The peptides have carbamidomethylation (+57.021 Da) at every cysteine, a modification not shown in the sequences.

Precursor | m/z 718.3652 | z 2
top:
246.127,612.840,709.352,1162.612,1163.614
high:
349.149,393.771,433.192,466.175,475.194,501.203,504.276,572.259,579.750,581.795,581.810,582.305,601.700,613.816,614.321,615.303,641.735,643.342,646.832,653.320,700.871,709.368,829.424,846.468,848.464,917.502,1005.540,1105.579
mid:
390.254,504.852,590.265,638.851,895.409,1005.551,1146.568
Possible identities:
- CIGTSATIQDNKK (high)
Modifications: only the fixed ones | Elemental formula: C58H102N18O22S | Monoisotopic mass: 1434.7137 Da | Matched intensity: 38% | Bond coverage: 5 of 12 | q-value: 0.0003 | Neutral mass: 1434.716 Da | Residues whose order the peaks leave open: C1-I2, T4-S5, T7-Q9, D10-K13
Identified fragments:
m/z 246.127: a2+
m/z 501.203: b5-H2O+
m/z 504.276: y4+
m/z 572.259: b6-H2O+
m/z 581.810: y11++
m/z 590.265: b6+
m/z 614.321: y5-H2O+
m/z 615.303: y5-NH3+
m/z 709.352: p-H2O++
m/z 846.468: y7+
m/z 917.502: y8+
m/z 1105.579: y10+
m/z 1162.612: y11+

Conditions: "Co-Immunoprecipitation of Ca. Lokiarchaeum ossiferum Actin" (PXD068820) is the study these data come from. The analysed material came from Candidatus Lokiarchaeum ossiferum. The sample: material: formaldehyde-crosslinked cell lysate; treatment: anti-Lokiactin antibody pull-down; extract: immunoprecipitation, on-bead digest. Proteins were proteolysed with trypsin. Note that the instrument was timsTOF HT.